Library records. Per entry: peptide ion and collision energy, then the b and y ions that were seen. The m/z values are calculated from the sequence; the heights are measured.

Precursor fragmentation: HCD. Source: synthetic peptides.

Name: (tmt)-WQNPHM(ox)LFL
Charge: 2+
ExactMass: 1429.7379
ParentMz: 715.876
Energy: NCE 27
productMz: [279.170, 416.250, 446.735, 520.253, 539.290, 544.308, 576.795, 650.329, 658.351, 676.349, 755.404, 773.401, 892.463, 1039.498]
ab: [3, 2, 26, 86, 4, 5, 100, 72, 20, 2, 2, 6, 13, 1]
assignment: ["y2", "b1", "b5++", "b6++", "y4", "b2", "b7++", "b8++", "b3", "y5", "b4", "y6", "b5", "b6"]

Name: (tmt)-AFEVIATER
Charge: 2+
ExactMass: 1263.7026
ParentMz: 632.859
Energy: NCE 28
productMz: [175.119, 301.207, 304.162, 405.209, 448.276, 476.246, 577.318, 589.330, 676.387, 688.399, 789.471, 817.441, 860.508, 961.556, 964.510, 1090.598]
ab: [100, 46, 4, 3, 16, 8, 39, 13, 52, 24, 42, 16, 30, 12, 33, 24]
assignment: ["y1", "b1", "y2", "y3", "b2", "y4", "b3", "y5", "b4", "y6", "b5", "y7", "b6", "b7", "y8", "b8"]

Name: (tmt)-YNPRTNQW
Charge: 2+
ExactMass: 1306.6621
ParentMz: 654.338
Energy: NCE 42
productMz: [205.097, 333.156, 380.719, 393.234, 447.199, 488.264, 507.276, 548.246, 552.293, 604.329, 704.347, 801.400, 861.478, 915.443, 975.521]
ab: [6, 3, 8, 42, 1, 8, 100, 2, 5, 9, 4, 24, 3, 14, 4]
assignment: ["y1", "y2", "b4++", "b1", "y3", "b6++", "b2", "y4", "b7++", "b3", "y5", "y6", "b5", "y7", "b6"]

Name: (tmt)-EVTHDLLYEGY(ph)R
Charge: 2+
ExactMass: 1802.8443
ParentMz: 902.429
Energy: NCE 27
productMz: [175.119, 359.213, 458.281, 475.170, 559.329, 696.388, 723.327, 767.276, 811.415, 924.499, 993.444, 1037.583, 1108.471, 1200.646, 1245.530, 1329.689, 1346.578, 1445.646, 1629.740]
ab: [26, 45, 45, 48, 33, 23, 8, 27, 100, 20, 87, 21, 15, 16, 22, 22, 20, 16, 11]
assignment: ["y1", "b1", "b2", "y3", "b3", "b4", "y11++", "y5", "b5", "b6", "y7", "b7", "y8", "b8", "y9", "b9", "y10", "y11", "b11"]